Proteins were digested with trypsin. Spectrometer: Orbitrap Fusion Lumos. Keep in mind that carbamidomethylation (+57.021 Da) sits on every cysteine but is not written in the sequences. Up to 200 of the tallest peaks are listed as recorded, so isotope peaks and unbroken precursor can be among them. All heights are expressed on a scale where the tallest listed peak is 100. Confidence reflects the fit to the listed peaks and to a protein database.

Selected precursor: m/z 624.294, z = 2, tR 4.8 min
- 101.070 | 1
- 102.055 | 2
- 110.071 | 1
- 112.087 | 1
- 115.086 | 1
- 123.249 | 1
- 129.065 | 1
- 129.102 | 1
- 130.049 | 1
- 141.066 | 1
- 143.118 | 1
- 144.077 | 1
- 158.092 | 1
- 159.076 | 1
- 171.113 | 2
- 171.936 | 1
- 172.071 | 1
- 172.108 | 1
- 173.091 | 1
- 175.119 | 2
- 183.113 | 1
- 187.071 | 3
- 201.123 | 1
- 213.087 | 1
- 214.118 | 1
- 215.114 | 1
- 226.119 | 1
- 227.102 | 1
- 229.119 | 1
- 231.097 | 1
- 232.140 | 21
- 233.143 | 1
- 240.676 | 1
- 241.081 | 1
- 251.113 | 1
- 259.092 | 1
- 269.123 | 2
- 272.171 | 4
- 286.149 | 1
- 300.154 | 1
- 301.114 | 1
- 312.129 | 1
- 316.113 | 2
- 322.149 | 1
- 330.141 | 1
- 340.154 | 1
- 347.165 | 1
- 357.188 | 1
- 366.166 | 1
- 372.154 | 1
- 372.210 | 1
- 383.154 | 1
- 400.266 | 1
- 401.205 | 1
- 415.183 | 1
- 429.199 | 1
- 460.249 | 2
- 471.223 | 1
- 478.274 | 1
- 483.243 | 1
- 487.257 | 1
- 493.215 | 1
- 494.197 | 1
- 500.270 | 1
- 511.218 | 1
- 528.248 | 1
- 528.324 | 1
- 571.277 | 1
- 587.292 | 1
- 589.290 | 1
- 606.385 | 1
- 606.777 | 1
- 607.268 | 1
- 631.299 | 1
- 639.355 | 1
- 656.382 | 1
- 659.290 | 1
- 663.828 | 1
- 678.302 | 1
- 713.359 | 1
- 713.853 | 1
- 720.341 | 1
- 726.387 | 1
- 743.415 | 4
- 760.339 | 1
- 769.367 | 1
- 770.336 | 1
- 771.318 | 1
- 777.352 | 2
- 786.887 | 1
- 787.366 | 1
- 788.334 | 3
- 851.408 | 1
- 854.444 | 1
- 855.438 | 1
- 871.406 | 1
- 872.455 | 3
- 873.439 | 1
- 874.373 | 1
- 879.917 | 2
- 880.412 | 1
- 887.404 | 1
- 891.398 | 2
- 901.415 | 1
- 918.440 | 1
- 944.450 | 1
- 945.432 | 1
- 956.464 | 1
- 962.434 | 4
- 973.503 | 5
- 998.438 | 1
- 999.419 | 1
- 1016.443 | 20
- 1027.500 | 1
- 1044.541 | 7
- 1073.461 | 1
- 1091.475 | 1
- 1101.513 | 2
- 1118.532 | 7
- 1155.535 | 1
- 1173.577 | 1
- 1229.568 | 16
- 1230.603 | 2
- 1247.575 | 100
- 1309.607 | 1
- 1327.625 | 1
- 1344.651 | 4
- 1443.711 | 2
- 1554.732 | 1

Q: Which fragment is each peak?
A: 102.06 is a1, 112.09 is imm. R-NH3, 158.09 is y1-NH3, 175.12 is y1, 215.11 is y2-NH3, 232.14 is y2, 233.14 is y2 13C, 269.12 is b2-NH3, 286.15 is b2, 330.14 is y3-NH3, 347.17 is y3, 357.19 is b3, 415.18 is internal-ELDG, 460.25 is y4, 471.22 is b4, 511.22 is b5-NH3, 528.25 is b5, 571.28 is y5-H2O, 589.29 is y5, 631.30 is a6, 659.29 is b6, 760.34 is a7, 777.35 is y7, 788.33 is b7, 874.37 is y8-NH3, 891.40 is y8, 901.42 is b8, 962.43 is y9, 998.44 is b9-H2O, 999.42 is b9-NH3, 1016.44 is b9, 1073.46 is b10, 1101.51 is y10-NH3, 1118.53 is y10, 1247.58 is p

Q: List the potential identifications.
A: ERANGMELDGR 99%

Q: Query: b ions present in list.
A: b2, b3, b4, b5, b6, b7, b8, b9 and b10.